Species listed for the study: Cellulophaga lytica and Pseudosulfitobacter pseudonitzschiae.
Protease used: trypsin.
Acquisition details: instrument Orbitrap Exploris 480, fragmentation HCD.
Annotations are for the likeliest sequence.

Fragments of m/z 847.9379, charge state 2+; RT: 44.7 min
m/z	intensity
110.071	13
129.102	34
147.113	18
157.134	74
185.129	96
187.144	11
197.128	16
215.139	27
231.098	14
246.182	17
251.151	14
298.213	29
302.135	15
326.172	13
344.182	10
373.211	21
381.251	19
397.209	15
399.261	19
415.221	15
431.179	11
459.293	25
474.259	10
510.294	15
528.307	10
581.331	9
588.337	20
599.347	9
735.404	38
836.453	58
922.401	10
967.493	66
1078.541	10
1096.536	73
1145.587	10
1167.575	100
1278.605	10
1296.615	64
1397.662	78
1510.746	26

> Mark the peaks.
129.102  y1-H2O
147.113  y1
157.134  a2
185.129  b2
187.144  internal LT-CO
197.128  internal LT-H2O
215.139  internal LT
231.098  internal TE
246.182  y2
298.213  b3
302.135  internal TEA
326.172  internal LTE-H2O
344.182  internal LTE
381.251  b4-H2O
399.261  b4
415.221  internal LTEA
431.179  internal TEAE
459.293  y4
510.294  b5-H2O
528.307  b5
581.331  b6-H2O
588.337  y5
735.404  y6
836.453  y7
967.493  y8
1096.536  y9
1167.575  y10
1278.605  y11-H2O
1296.615  y11
1397.662  y12
1510.746  y13

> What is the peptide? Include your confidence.
AILTEAEMTFENVVK
Conf.: 0.99